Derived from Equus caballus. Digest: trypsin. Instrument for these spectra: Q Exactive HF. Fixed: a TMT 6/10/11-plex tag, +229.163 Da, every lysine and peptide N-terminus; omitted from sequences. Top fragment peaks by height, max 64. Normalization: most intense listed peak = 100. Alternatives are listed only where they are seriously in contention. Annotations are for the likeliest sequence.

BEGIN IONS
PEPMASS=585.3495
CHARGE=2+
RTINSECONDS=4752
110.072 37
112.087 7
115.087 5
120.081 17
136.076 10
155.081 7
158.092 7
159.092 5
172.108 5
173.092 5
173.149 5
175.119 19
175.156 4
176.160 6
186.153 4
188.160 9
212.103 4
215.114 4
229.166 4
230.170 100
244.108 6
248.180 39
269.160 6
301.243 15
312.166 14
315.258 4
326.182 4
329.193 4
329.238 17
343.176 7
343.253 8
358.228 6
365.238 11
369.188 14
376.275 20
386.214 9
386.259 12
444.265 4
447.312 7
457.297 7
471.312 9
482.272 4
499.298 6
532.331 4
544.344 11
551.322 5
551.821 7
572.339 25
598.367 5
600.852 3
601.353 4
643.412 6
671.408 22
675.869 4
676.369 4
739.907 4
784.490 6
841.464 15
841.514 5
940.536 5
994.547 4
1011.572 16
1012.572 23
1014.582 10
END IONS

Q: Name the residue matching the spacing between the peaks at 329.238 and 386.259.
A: Observed 57.021, residue mass 57.021, matched to glycine (G).

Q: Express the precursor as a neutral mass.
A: The m/z less the proton mass (1.00728), all multiplied by 2, is 1168.684 Da.

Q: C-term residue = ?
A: Residue: arginine (R).

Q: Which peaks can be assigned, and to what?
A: 175.119: y1 +R, 329.193: y3 +PG, 386.214: y4 +G, 499.298: y5 +L, 598.367: y6 +V, 841.464: y8 +GW, 329.238: b1 +V, 386.259: b2 +G, 572.339: b3 +W, 671.408: b4 +V, 784.490: b5 +L, 841.514: b6 +G, 158.092: y1-NH3, 215.114: y2-NH3, 312.166: y3-NH3, 369.188: y4-NH3, 482.272: y5-NH3, 301.243: a1, 544.344: a3, 643.412: a4, 212.103: internal-GPG, 343.176: internal-GWV, 112.087: imm(R-NH3), 159.092: imm(W), 230.170: tag ion

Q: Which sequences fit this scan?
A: VGWVLGPGR (high)

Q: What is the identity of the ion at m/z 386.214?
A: mz=386.214; ion=y4; description=the last 4 residues (GPGR), charge 1+